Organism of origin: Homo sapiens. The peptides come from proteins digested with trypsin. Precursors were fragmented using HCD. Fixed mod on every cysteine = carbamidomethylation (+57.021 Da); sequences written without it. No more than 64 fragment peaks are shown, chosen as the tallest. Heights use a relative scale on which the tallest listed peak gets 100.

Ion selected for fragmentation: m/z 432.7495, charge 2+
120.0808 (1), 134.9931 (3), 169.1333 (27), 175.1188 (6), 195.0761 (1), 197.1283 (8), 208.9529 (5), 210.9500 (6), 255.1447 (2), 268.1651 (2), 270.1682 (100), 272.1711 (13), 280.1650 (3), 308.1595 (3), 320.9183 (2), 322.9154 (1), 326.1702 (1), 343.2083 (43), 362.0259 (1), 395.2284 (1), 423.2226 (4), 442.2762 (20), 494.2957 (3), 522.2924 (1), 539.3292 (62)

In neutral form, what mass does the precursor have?
863.484 Da = 2 × (m/z − 1.00728).

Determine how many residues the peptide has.
Residues: 8.

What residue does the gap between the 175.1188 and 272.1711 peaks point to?
Taking the difference yields 97.0523, in agreement with proline (P), residue mass 97.0528.

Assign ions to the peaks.
mz,ion
270.1682,y5^2+
539.3292,y5
343.2083,y3
169.1333,int. PV-CO
442.2762,y4
272.1711,y2
197.1283,int. PV
175.1188,y1
423.2226,b4
308.1595,b3-H2O
494.2957,a5
255.1447,y2-NH3
268.1651,int. PVA
522.2924,b5
195.0761,b2-H2O
395.2284,a4
326.1702,b3

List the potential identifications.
{"[Gln->pyro-Glu]-QTLPVAPR": "99%"}

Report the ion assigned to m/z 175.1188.
The ion y1 accounts for m/z 175.1188: the last residue (R), charge 1+.

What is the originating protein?
Zinc finger CCCH domain-containing protein 14 (ZC3H14, Q6PJT7), residues 379 to 386.

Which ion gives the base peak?
The peak at m/z 270.1682 belongs to y5^2+, i.e. the last 5 residues (PVAPR), charge 2+.